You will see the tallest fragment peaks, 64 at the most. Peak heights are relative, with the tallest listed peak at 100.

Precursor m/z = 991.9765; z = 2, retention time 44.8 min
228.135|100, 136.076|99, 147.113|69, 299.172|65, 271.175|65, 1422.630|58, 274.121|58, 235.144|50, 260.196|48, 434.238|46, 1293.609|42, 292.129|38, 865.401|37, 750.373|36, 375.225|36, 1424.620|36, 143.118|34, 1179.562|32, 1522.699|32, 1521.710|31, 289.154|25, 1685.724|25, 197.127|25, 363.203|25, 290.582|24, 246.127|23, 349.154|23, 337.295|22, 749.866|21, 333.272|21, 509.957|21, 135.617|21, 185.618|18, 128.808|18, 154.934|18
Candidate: GLGAYVENGGSIDNNFDIK
Estimated confidence: near certain
Competing matches: none
Modifications: none
Chemical formula: C86H131N23O31
Calculated mass: 1981.9381 Da
Precursor mass error: +0.2 ppm
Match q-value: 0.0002
Fragment annotation: b3+ (228.14), immonium Y (136.08), y1+ (147.11), b4+ (299.17), a4+ (271.18), y13+ (1422.63), y2+ (260.20), y12+ (1293.61), internal-GAY (292.13), y7+ (865.40), y6+ (750.37), y3+ (375.23), a2+ (143.12), y11+ (1179.56), y14+ (1521.71)

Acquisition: Protease for the digest: trypsin. The fragmentation method was HCD, and the measurements were made on Q Exactive HF.